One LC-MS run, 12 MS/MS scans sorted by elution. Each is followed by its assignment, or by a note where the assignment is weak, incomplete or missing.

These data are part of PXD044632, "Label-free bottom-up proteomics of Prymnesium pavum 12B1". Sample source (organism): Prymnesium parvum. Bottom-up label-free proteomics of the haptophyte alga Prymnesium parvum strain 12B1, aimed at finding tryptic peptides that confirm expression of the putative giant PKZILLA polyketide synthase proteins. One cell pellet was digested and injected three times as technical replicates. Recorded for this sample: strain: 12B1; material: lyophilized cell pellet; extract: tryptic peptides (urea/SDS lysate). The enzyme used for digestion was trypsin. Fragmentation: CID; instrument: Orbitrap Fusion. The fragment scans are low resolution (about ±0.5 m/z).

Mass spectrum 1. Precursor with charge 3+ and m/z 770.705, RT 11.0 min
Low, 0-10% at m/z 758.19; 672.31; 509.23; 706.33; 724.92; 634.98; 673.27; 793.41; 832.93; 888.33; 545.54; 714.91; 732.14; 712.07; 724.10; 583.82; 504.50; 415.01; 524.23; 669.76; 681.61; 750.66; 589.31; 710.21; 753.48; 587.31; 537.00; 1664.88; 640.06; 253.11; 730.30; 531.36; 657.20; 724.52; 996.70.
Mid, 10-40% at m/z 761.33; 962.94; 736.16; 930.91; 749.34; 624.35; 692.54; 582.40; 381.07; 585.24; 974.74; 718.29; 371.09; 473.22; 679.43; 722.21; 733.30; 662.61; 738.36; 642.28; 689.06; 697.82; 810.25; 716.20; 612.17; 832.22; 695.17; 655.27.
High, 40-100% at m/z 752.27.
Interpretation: unidentified

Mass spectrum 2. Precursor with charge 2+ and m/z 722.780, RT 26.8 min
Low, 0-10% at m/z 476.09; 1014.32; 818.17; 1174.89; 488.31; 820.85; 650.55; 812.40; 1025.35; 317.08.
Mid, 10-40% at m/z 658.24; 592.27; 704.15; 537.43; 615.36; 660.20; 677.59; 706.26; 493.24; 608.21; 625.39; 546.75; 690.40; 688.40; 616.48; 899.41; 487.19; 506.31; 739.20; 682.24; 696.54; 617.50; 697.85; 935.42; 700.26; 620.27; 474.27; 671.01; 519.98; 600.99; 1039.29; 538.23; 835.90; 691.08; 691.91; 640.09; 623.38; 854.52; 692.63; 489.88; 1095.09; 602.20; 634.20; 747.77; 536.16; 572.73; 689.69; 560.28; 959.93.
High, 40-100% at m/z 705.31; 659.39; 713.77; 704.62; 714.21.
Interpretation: unknown

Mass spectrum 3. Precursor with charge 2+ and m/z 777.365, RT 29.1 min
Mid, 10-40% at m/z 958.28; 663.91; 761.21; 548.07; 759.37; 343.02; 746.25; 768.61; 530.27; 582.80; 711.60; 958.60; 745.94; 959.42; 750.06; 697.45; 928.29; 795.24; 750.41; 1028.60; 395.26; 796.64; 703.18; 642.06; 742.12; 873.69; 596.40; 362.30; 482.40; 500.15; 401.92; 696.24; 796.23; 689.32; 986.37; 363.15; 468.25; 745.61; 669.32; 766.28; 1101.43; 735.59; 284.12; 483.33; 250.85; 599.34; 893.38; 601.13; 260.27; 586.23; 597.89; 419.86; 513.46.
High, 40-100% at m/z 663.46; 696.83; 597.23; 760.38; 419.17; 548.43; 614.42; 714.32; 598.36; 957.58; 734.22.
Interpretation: unidentified

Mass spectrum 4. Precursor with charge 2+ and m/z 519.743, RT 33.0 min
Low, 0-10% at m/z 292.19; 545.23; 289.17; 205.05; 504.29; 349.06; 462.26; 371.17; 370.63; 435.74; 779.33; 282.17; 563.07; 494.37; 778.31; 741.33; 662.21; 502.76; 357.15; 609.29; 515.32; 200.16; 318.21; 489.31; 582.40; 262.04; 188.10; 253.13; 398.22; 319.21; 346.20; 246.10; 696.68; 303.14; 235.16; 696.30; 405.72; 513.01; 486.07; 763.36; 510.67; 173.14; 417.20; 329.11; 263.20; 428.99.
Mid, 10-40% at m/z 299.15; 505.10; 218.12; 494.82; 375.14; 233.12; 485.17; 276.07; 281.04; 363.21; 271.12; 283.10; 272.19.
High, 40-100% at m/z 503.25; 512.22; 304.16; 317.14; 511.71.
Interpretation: not identified

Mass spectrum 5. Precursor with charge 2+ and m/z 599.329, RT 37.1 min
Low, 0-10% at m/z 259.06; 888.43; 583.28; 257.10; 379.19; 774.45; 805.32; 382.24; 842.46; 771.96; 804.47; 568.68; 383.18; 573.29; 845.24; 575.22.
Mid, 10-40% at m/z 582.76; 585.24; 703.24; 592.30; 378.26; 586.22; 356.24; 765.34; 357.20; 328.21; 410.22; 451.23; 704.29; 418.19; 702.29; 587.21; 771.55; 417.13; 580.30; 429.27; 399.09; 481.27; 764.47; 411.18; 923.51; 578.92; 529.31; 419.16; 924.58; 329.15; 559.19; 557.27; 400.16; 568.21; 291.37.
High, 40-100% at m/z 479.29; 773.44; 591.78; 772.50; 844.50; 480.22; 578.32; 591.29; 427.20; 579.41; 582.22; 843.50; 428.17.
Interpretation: unidentified

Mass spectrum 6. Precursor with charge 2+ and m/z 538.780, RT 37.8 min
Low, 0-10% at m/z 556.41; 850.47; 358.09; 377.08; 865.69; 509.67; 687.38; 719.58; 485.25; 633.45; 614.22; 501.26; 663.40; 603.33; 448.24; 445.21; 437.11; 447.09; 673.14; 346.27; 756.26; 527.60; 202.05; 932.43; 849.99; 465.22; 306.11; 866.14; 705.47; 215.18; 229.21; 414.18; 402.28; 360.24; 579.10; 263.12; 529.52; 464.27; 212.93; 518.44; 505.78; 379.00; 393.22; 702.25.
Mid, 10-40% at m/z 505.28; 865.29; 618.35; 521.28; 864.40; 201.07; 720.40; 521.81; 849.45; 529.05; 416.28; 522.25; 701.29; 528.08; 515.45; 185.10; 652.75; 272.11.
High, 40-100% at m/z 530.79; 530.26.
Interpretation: none found

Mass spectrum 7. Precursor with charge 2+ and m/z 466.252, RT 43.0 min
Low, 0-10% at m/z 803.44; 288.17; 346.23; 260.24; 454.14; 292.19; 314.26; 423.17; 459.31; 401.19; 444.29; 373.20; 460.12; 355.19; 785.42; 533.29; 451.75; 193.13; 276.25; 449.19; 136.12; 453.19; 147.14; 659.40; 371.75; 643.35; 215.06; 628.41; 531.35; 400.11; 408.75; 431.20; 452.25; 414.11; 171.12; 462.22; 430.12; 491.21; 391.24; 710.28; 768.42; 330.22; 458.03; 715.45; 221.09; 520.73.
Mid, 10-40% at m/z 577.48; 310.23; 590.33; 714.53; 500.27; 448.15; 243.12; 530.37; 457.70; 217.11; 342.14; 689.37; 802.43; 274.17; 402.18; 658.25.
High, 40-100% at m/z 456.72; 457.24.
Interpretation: AGNVQAMLK (confident, 99%)
Matched peaks: 457.24 = precursor-H2O²⁺ | 590.33 = y5 | 243.12 = b3 | 342.14 = b4 | 689.37 = y6 | 402.18 = y7²⁺ | 803.44 = y7 | 260.24 = y2 | 444.29 = y4-H2O | 373.20 = y3-H2O | 785.42 = b8 | 453.19 = b5-NH3 | 147.14 = y1 | 215.06 = a3 | 452.25 = b5-H2O | 462.22 = y4 | 391.24 = y3 | 768.42 = b8-NH3

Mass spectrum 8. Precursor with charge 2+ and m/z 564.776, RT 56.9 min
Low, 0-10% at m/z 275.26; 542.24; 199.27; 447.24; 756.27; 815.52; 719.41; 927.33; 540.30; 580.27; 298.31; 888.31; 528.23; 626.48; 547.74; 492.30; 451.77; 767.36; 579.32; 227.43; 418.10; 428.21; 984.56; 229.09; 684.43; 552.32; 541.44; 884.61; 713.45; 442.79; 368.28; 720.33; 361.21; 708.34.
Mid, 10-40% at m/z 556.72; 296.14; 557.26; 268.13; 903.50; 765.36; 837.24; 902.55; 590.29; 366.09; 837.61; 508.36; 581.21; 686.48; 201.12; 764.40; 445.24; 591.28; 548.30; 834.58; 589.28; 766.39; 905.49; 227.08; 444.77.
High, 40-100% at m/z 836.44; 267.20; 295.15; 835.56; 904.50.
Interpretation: no peptide assigned

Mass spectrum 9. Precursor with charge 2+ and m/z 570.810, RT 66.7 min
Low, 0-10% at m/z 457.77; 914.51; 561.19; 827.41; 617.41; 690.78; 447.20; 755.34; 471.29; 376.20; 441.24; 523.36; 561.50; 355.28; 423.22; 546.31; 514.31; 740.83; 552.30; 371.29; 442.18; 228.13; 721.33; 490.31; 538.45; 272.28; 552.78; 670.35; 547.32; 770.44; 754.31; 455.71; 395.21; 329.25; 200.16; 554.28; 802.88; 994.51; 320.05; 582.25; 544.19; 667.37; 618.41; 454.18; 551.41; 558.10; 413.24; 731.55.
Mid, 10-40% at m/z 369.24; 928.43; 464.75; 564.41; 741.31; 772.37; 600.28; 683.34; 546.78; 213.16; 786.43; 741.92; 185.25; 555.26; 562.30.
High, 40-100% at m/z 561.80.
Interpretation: none found

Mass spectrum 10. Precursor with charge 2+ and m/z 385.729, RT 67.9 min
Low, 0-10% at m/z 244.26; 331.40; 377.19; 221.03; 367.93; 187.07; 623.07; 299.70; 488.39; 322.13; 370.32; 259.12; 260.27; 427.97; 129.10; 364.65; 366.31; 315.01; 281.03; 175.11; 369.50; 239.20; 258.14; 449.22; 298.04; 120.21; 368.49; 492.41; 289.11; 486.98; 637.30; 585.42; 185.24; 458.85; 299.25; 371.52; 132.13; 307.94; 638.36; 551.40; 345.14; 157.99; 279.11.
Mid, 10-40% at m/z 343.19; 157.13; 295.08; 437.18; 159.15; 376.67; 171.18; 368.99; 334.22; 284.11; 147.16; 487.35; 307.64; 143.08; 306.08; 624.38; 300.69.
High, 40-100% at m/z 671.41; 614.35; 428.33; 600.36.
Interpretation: VGWPAIK (probable, 90%)
Matched peaks: 671.41 = y6 | 614.35 = y5 | 428.33 = y4 | 343.19 = b3 | 157.13 = b2 | 159.15 = imm(W) | 376.67 = precursor-H2O²⁺ | 147.16 = y1 | 307.64 = y5²⁺ | 624.38 = b6 | 331.40 = y3 | 260.27 = y2

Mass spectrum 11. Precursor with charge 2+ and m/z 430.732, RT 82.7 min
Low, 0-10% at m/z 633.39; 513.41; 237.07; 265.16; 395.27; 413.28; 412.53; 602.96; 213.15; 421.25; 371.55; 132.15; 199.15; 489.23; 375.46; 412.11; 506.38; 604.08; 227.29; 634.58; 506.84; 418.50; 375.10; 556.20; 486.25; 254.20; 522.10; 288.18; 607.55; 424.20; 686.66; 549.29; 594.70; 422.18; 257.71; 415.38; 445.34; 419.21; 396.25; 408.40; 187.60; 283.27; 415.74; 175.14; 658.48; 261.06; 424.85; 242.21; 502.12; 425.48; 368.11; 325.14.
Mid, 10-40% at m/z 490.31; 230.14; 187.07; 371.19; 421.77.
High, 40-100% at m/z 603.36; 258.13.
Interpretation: AWLDSLR (probable, 95%)
Matched peaks: 603.36 = y5 | 258.13 = b2 | 490.31 = y4 | 230.14 = a2 | 371.19 = b3 | 421.77 = precursor-H2O²⁺ | 395.27 = y6²⁺

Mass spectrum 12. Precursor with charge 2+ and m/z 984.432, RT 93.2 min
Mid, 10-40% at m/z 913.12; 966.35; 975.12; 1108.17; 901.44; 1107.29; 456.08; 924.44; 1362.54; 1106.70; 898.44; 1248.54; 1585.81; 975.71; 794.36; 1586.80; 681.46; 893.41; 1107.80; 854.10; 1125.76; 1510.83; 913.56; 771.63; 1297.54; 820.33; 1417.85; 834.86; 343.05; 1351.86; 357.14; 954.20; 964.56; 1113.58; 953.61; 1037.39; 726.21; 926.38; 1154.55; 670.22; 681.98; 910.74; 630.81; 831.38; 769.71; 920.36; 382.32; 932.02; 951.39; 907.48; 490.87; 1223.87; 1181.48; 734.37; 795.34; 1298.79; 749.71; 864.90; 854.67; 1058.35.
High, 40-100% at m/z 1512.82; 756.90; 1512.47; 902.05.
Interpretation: unknown